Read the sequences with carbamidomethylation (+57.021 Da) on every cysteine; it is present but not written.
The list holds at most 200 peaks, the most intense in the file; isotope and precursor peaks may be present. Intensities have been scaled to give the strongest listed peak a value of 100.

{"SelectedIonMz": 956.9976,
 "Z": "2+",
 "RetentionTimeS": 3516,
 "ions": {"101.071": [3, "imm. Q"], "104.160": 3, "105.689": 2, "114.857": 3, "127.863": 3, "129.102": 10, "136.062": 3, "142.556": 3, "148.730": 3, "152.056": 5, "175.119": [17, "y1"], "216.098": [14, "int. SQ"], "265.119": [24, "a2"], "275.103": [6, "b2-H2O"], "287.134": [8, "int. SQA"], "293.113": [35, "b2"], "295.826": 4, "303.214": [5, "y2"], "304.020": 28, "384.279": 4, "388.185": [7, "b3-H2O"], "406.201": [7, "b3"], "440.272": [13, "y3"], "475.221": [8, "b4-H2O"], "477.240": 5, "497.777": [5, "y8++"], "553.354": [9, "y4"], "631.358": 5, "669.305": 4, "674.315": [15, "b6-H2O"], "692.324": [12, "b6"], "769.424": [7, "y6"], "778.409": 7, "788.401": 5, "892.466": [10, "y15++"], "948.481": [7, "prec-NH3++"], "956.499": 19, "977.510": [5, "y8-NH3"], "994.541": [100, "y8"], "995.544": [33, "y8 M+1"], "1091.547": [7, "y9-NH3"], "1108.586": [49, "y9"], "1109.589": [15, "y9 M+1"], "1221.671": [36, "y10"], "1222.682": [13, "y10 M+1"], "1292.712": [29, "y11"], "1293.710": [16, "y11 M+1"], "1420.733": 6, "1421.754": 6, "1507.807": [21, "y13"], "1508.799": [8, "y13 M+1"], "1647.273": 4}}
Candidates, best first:
- EYISQALNPQSEIHKR, probability 99%
PTMs: none; Calculated monoisotopic mass: 1911.9803 Da; Precursor mass error: +0.2 ppm; Explained intensity: 80%; Cleavages seen: 12 of 15; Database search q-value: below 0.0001; Order not shown by the fragments: S4-Q5, P9-Q10, S11-E12

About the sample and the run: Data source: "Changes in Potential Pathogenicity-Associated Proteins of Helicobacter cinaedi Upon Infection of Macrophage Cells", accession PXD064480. Organism(s): Helicobacter cinaedi CCUG 18818 = ATCC BAA-847. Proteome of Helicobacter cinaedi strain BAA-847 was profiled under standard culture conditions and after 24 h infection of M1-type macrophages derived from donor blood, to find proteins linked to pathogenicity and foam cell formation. Cleaved with trypsin. Measurements were performed with Q Exactive HF as the instrument.